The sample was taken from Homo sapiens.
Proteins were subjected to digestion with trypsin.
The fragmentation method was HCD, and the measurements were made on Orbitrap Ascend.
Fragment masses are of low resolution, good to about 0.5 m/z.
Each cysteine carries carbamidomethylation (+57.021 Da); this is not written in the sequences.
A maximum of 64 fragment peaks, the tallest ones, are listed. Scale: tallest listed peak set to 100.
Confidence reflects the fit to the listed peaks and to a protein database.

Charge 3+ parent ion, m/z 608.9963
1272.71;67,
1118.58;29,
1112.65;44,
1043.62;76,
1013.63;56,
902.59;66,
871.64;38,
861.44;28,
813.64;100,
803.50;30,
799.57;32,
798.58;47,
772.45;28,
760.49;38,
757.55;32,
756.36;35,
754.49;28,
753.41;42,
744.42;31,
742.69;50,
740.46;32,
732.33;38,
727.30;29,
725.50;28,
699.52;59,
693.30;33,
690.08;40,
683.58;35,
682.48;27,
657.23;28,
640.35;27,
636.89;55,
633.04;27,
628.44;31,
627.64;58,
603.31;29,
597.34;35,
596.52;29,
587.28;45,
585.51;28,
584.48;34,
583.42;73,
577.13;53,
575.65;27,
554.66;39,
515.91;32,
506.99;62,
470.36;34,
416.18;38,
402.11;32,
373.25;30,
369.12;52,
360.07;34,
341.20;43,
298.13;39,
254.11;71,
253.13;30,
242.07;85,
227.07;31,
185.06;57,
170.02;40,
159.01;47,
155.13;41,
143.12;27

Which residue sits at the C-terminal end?
Lysine [K].

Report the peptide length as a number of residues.
16 residues long.

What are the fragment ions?
155.13 = y1+ +K(+8), 254.11 = y2+ +V, 369.12 = y3+ +D, 603.31 = y5+ +SF, 740.46 = y6+ +H, 1112.65 = y10+, 1272.71 = y11+ +C, 636.89 = y11++, 742.69 = y13++ +IV, 242.07 = b2+ +LQ, 341.20 = b3+ +V, 871.64 = b8+, 772.45 = a7+

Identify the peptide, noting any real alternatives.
{"LQVIVCSATLHSFDVK(+8)": "99%"}

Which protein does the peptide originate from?
ATP-dependent RNA helicase DDX1 (DDX1, Q92499), residues 401 to 416.

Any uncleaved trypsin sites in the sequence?
No site was missed.

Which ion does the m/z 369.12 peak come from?
The ion y3+ accounts for m/z 369.12: the last 3 residues (DVK), charge 1+.

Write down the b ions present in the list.
b2, b3 and b8.